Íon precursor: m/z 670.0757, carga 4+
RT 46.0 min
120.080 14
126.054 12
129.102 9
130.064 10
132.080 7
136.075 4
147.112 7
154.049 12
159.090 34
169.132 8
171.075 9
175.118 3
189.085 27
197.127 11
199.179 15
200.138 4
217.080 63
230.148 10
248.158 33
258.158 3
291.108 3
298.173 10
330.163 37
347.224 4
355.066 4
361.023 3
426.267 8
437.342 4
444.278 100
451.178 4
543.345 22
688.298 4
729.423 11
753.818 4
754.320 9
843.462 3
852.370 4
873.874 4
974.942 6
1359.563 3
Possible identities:
1. SELIFGGYDHSHFSGSLNWVPVTK: 90%
Mods: none; Formula: C124H177N31O36; Calculated monoisotopic mass: 2676.2973 Da; Intensity explained: 79%; Cleavages seen: 9 of 23; Source protein: Cathepsin E (CTSE, P14091); Residues: 229-252; Protein's organism: Homo sapiens
What each peak is: 120.080 [imm(F)], 129.102 [y1-H2O], 136.075 [imm(Y)], 147.112 [y1], 159.090 [imm(W)], 169.132 [internal-VP-CO], 189.085 [a2], 197.127 [internal-VP], 217.080 [b2], 230.148 [y2-H2O], 248.158 [y2], 298.173 [internal-PVT], 330.163 [b3], 347.224 [y3], 426.267 [y4-H2O], 444.278 [y4], 543.345 [y5], 729.423 [y6], 843.462 [y7], 852.370 [b16-H2O++], 974.942 [b18++]

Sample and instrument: Organism: Homo sapiens. How were the ions fragmented? By HCD.